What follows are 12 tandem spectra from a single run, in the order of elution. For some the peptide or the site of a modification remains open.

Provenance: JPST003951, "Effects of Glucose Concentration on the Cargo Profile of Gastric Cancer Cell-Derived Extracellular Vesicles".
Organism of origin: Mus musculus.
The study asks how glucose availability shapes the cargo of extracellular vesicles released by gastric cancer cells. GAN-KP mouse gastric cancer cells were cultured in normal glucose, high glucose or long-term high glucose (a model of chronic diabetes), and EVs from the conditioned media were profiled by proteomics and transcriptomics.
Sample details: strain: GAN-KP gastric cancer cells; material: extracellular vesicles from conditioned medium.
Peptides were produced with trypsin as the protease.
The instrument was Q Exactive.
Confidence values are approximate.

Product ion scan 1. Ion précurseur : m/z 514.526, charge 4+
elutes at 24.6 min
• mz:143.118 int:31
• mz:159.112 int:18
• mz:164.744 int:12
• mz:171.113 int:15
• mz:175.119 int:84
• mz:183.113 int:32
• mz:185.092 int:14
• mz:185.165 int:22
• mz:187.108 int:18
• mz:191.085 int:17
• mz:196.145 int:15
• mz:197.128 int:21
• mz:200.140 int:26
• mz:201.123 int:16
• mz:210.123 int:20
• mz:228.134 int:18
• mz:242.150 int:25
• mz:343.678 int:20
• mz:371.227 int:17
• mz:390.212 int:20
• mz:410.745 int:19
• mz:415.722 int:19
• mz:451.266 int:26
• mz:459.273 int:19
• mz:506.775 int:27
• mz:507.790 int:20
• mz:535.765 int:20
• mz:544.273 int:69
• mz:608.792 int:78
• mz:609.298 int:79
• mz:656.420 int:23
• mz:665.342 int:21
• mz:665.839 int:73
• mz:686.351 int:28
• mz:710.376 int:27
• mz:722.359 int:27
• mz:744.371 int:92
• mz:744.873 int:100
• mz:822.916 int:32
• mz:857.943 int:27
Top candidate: QVIAGVGTLEQEHAQYRR
Confidence in the match: 90%
Runners-up: -
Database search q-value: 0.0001; Order not shown by the fragments: Q1-V2, I3-V6, G7-T8, Q11-E12, H13-R17
Ions assigned: 744.873 (y12++ M+1), 744.371 (y12++), 175.119 (y1+), 609.298 (y9++ M+1), 608.792 (y9++), 544.273 (y8++), 200.140 (a2+), 451.266 (b5-H2O+), 242.150 (int. IAG), 665.342 (y10++), 535.765 (y8-NH3++), 210.123 (b2-H2O+), 415.722 (y6++), 228.134 (b2+), 371.227 (int. VGTL)

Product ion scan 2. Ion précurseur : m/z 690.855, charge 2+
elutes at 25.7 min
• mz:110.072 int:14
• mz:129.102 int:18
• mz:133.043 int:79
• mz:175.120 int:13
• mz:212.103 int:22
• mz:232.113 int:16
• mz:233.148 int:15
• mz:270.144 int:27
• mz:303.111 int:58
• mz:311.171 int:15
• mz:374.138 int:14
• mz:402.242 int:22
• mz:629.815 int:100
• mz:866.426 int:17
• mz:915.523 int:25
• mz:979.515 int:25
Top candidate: AAC[Carbamidomethyl]VLTTQTLM[Oxidation]R
Confidence in the match: 90%
Runners-up: -
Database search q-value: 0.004; Order not shown by the fragments: A1-C3, T6-M11
Ions assigned: 133.043 (imm(C(cam))), 303.111 (b3+), 979.515 (y8+), 915.523 (y8-CH4SO+), 866.426 (y7+), 175.120 (y1+)

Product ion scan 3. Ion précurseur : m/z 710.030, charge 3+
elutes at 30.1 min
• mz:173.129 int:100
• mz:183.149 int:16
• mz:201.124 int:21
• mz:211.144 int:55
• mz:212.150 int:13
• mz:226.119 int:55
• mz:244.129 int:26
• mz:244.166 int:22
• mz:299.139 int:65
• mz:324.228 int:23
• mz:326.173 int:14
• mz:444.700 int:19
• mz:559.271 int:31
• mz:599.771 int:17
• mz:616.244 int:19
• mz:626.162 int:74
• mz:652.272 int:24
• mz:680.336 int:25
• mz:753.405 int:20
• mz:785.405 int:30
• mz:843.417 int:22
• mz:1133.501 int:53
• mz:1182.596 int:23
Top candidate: SLDKDPLLLSGTHVM[Oxidation]EGSGR
Confidence in the match: 90%
Runners-up: -
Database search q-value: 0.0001; Order not shown by the fragments: S1-L2, D3-D5, P6-L7, S10-T12, H13-V14, M15-R20
Ions assigned: 173.129 (a2+), 1133.501 (y11+), 559.271 (b5+), 785.405 (y15++), 680.336 (y13++), 652.272 (y6+), 324.228 (int. PLL), 201.124 (b2+), 753.405 (y15-CH4SO++), 444.700 (y8++), 326.173 (int. DPL)

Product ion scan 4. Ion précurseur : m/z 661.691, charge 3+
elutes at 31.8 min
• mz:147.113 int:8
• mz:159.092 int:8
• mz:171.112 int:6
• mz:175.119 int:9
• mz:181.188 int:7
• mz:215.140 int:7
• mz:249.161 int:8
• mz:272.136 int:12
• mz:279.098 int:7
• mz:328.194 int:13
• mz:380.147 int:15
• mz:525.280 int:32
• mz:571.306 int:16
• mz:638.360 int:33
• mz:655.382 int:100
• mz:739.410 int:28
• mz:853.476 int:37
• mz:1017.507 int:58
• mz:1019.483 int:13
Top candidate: RDPGVITYDLPTPPGEKK
Confidence in the match: 90%
Runners-up: -
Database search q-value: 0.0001; Order not shown by the fragments: R1-D2, P3-V5, Y8-D9, P11-T12, P13-K17
Ions assigned: 655.382 (y6+), 1017.507 (b9+), 853.476 (y8+), 638.360 (b6+), 525.280 (b5+), 739.410 (b7+), 380.147 (int. TYD), 328.194 (y6++), 272.136 (b2+), 147.113 (y1+), 279.098 (int. YD), 215.140 (int. IT)

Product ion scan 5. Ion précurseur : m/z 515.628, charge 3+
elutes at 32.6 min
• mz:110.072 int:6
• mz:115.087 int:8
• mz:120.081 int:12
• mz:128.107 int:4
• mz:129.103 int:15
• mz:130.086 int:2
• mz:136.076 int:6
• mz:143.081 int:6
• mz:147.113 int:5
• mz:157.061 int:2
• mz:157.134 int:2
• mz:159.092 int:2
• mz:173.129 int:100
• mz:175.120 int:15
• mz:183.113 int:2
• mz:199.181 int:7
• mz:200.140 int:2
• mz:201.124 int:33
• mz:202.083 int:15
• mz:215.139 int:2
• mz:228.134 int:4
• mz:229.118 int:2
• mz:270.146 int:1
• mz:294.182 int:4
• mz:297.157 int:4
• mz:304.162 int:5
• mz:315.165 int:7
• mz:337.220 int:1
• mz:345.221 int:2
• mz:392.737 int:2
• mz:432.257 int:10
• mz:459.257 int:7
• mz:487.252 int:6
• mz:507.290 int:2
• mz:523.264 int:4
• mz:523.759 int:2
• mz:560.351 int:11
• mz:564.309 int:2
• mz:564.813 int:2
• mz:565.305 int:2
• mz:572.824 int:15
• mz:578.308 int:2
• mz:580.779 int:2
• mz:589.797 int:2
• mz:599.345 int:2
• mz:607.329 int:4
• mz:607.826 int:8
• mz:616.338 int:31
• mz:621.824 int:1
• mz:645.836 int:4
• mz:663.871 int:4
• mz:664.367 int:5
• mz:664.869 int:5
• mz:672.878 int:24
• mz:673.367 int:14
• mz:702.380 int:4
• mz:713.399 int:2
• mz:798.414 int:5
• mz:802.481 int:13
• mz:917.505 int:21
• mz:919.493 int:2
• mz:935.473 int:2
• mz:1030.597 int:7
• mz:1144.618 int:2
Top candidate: SLLSNLDEIKKER
Confidence in the match: 99%
Runners-up: -
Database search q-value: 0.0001; Order not shown by the fragments: S1-L2
Ions assigned: 173.129 (a2+), 201.124 (b2+), 616.338 (y10++), 672.878 (y11++), 917.505 (y7+), 202.083 (int. SN), 572.824 (y9++), 175.120 (y1+), 802.481 (y6+), 560.351 (y4+), 432.257 (y3+), 607.826 (y10-NH3++), 1030.597 (y8+), 315.165 (int. LSN), 459.257 (y7++), 664.869 (y11-NH3++ M+1), 304.162 (y2+), 664.367 (y11-NH3++), 228.134 (int. NL), 663.871 (y11-H2O++), 607.329 (y10-H2O++), 297.157 (int. LSN-H2O), 200.140 (int. NL-CO), 392.737 (y6-H2O++), 564.813 (y9-NH3++ M+1), 507.290 (y8-NH3++), 183.113 (b2-H2O+), 564.309 (y9-NH3++), 229.118 (int. LD), 337.220 (y5++)

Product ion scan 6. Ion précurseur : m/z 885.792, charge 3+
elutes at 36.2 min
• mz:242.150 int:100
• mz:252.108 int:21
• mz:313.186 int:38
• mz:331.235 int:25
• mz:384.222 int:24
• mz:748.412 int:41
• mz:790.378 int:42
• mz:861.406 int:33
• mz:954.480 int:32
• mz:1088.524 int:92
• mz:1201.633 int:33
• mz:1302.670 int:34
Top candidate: LAGALAHNPNSGLHTINLAGNSLEDR
Confidence in the match: 90%
Runners-up: -
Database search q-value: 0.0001; Order not shown by the fragments: L1-G3, L5-N8, P9-H14, N17-L18, G20-R26
Ions assigned: 242.150 (b3+), 1088.524 (y10+), 790.378 (y7+), 748.412 (b8+), 313.186 (b4+), 1302.670 (y12+), 861.406 (y8+), 1201.633 (y11+), 954.480 (y18++), 252.108 (int. HN)

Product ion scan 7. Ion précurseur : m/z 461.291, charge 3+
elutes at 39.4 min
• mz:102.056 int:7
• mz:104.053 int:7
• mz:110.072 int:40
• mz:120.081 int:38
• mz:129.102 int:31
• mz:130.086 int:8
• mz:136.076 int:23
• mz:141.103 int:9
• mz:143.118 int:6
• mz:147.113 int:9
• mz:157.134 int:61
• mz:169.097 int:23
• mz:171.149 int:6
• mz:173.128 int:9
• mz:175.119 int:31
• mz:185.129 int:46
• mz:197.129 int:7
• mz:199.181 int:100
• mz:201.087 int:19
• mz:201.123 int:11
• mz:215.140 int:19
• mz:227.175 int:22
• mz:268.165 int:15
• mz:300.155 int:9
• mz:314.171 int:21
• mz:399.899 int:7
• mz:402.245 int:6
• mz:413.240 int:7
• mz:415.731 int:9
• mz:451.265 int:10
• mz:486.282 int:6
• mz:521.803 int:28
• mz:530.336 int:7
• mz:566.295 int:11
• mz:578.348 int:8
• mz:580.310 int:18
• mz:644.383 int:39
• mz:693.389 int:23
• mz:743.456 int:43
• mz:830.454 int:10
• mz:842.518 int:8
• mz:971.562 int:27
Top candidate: IIIAEVVNKINR
Confidence in the match: 99%
Runners-up: -
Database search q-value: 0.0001; Order not shown by the fragments: I10-N11
Ions assigned: 199.181 (a2+), 743.456 (y6+), 644.383 (y5+), 175.119 (y1+), 521.803 (y9++), 971.562 (y8+), 227.175 (b2+), 314.171 (int. IAE), 300.155 (int. AEV), 578.348 (y10++), 842.518 (y7+), 413.240 (int. IAEV), 530.336 (y4+), 102.056 (imm(E)), 486.282 (y8++), 402.245 (y3+)

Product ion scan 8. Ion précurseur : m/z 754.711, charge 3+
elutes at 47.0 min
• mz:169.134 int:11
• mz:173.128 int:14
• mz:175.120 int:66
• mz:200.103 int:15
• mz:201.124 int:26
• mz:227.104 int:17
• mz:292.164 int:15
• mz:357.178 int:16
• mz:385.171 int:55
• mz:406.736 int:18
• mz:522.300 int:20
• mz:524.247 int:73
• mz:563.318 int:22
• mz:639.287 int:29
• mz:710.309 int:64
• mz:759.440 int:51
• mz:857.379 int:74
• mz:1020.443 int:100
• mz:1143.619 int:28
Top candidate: VTYKAPVPTGEVYFADSFDR
Confidence in the match: 90%
Runners-up: -
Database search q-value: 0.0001; Order not shown by the fragments: V1-T2, Y3-A5, P6-V7, P8-V12, A15-D16, S17-D19
Ions assigned: 1020.443 (y8+), 857.379 (y7+), 524.247 (y4+), 175.120 (y1+), 710.309 (y6+), 385.171 (int. PTGE), 759.440 (b7+), 201.124 (b2+), 563.318 (b5+), 292.164 (int. YK), 173.128 (a2+)

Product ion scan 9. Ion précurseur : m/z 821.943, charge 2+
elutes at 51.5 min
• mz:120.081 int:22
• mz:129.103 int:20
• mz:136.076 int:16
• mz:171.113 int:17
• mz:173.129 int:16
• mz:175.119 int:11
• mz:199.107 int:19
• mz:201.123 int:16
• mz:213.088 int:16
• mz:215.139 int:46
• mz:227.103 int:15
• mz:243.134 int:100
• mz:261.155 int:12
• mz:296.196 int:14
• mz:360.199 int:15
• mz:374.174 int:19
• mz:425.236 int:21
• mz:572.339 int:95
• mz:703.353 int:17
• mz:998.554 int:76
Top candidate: LEMASLPDLTPTINK
Confidence in the match: 90%
Runners-up: -
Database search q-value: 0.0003; Order not shown by the fragments: L1-E2, A4-L6, P7-T10, P11-I13, N14-K15
Ions assigned: 243.134 (b2+), 572.339 (y5+), 998.554 (y9+), 215.139 (a2+), 129.103 (y1-H2O+), 199.107 (int. TP), 374.174 (b3+), 171.113 (int. TP-CO), 201.123 (int. SL), 173.129 (int. SL-CO), 213.088 (int. PD), 261.155 (y2+)

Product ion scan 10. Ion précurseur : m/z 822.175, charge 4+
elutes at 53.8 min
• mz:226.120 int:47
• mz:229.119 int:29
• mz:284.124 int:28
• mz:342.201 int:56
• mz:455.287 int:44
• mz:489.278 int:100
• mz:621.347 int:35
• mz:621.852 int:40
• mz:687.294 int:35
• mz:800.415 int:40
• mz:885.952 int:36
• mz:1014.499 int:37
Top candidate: IIDIIDTTGSGDVNTATEVEPKDGEIIGLSGR
Confidence in the match: 60%
Runners-up: -
Ions assigned: 489.278 (y5+), 342.201 (b3+), 455.287 (b4+), 621.852 (y12++ M+1), 621.347 (y12++), 229.119 (int. ID)

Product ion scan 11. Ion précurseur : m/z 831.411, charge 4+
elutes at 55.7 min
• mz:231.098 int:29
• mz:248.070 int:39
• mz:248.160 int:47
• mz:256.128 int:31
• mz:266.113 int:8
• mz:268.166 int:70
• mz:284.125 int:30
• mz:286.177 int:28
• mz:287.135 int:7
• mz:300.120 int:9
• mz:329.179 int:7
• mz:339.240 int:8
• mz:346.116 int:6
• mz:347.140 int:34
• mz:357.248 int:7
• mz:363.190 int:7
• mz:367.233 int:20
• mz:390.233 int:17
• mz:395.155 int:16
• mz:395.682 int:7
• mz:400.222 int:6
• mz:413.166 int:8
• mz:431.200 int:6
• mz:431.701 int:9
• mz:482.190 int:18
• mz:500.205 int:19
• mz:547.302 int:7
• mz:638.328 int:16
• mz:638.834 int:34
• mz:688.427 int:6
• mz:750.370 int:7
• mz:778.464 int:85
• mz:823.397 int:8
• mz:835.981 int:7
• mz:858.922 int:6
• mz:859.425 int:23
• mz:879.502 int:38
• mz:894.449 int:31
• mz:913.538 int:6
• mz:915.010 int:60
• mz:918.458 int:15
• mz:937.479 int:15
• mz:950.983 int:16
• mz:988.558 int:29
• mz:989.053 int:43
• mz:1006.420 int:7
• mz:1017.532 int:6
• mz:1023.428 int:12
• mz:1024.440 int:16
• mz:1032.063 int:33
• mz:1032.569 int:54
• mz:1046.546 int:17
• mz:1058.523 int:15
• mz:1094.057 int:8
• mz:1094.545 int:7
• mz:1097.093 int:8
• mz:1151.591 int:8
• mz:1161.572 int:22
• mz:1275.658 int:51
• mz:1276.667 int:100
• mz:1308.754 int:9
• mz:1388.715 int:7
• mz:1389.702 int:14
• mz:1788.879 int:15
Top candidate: SC[Carbamidomethyl]VLFNC[Carbamidomethyl]AALASQIAAEQNLDNDEGLKTAAK
Confidence in the match: 90%
Runners-up: -
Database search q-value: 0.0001; Order not shown by the fragments: S1-C2, L4-A9, S12-Q13, E17-Q18, N19-L20, N22-E24, G25-K27, T28-K31
Ions assigned: 248.070 (b2+), 347.140 (b3+), 894.449 (y17++), 1161.572 (y11+), 1046.546 (y10+), 390.233 (y4+), 1024.440 (b9+ M+1), 950.983 (y18++), 1058.523 (y20++), 1023.428 (b9+), 823.397 (y15++), 1094.057 (y21++), 1006.420 (b9-NH3+), 750.370 (y14-NH3++), 1388.715 (y13+), 688.427 (y7+), 858.922 (y16++)

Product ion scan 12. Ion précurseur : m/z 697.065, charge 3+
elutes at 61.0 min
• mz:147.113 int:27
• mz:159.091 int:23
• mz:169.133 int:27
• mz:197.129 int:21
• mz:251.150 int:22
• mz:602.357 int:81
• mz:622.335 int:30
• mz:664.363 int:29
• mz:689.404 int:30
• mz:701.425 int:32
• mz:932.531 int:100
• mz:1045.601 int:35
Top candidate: VPFSDKVSLALGSVWDKIK
Confidence in the match: 90%
Runners-up: -
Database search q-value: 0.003; Order not shown by the fragments: V1-P2, F3-A10, G12-V14, W15-I18
Ions assigned: 932.531 (y8+), 1045.601 (y9+), 689.404 (y5+), 169.133 (a2+), 147.113 (y1+), 159.091 (imm(W)), 197.129 (b2+)